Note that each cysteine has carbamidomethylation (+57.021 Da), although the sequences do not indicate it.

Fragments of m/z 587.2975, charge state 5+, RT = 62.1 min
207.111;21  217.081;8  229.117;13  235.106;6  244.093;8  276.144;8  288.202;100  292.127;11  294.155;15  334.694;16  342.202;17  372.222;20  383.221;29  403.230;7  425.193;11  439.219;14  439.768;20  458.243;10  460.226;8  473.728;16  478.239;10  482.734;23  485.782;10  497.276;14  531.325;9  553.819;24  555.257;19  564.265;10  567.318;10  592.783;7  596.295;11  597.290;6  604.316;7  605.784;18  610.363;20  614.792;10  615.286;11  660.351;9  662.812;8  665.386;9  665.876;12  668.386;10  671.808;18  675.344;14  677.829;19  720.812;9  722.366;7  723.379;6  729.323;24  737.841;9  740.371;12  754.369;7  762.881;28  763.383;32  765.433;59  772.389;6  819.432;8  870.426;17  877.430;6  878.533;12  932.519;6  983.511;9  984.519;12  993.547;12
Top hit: HGVMTTIHSYTNDQQLLDLPHKDLR 0.99
Modifications: none
Theoretical neutral mass: 2931.4661 Da
Precursor mass error: -5.1 ppm
Matched intensity: 65%
Bond coverage: 18 of 24
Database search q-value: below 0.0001
Protein match: Glyceraldehyde-3-phosphate dehydrogenase (gapA, A0A0K2G8Y1)
Residues: 172-196
Precursor neutral mass: 2931.451 Da
Order taken from the database: H1-V3, T5-I7, L24-R25
Fragment assignments: 288.202 [y2] | 403.230 [y3] | 531.325 [y4] | 668.386 [y5] | 334.694 [y5^2] | 765.433 [y6] | 383.221 [y6^2] | 439.768 [y7^2] | 993.547 [y8] | 497.276 [y8^2] | 553.819 [y9^2] | 610.363 [y10^2] | 294.155 [b3] | 425.193 [b4] | 740.371 [b7] | 877.430 [b8] | 439.219 [b8^2] | 482.734 [b9^2] | 564.265 [b10^2] | 614.792 [b11^2] | 671.808 [b12^2] | 729.323 [b13^2] | 665.386 [y11-H2O^2] | 665.876 [y11-NH3^2] | 276.144 [b3-H2O] | 722.366 [b7-H2O] | 473.728 [b9-H2O^2] | 555.257 [b10-H2O^2] | 605.784 [b11-H2O^2] | 662.812 [b12-H2O^2] | 720.812 [b13-NH3^2] | 229.117 [int LD] | 244.093 [int DQ] | 342.202 [int LLD] | 478.239 [int PHKD]
Another precursor seems to contribute: LRENVEELVATMPGAK (3+), giving 372.222 [y4] | 675.344 [y7] | 870.426 [b7] | 983.511 [b8]

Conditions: Species sampled: Nitrospira moscoviensis. Sample details: run type: fraction series; strain: M-1; genome: NZ_CP011801.1; material: cells; medium: NOB mineral salts medium with nitrite; setting: membrane bioreactor, steady state; extract: soluble protein fraction, high pH reversed-phase fractionated; fraction: high pH fraction 6. Protease used: trypsin. Instrument for these spectra: Q Exactive.